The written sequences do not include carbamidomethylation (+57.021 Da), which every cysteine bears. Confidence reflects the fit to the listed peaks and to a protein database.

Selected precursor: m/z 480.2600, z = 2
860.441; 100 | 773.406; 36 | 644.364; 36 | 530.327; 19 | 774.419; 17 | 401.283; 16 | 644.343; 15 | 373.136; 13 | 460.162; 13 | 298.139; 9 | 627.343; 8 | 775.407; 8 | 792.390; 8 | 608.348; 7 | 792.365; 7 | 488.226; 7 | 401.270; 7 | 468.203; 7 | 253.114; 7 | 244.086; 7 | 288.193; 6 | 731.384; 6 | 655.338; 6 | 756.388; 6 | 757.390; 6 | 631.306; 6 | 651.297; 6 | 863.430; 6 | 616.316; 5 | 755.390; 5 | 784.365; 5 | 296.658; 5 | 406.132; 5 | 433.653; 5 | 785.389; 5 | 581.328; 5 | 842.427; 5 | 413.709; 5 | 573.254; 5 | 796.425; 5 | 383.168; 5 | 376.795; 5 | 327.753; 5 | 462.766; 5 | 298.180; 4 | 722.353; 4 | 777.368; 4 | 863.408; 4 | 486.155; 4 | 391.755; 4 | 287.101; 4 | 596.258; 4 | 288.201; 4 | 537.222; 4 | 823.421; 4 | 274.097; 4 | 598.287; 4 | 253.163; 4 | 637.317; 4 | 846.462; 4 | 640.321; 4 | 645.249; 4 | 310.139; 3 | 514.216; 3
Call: VSENELLR - 99%
Modified residues: none; Elemental formula: C40H70N12O15; Theoretical neutral mass: 958.5084 Da; Mass error: -3.0 ppm; Cleavages seen: 7 of 7; Precursor neutral mass: 958.505 Da; Order not shown by the fragments: none
Ion assignments: 288.20 (y2), 298.14 (b3-18), 401.28 (y3), 460.16 (internal SENE), 530.33 (y4), 627.34 (y5-17), 644.36 (y5), 755.39 (y6-18), 756.39 (y6-17), 773.41 (y6), 785.39 (b7), 842.43 (y7-18), 860.44 (y7)

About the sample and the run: In terms of species, the sample is from Rattus norvegicus. The enzyme used for digestion was trypsin. Note that the instrument was timsTOF Pro.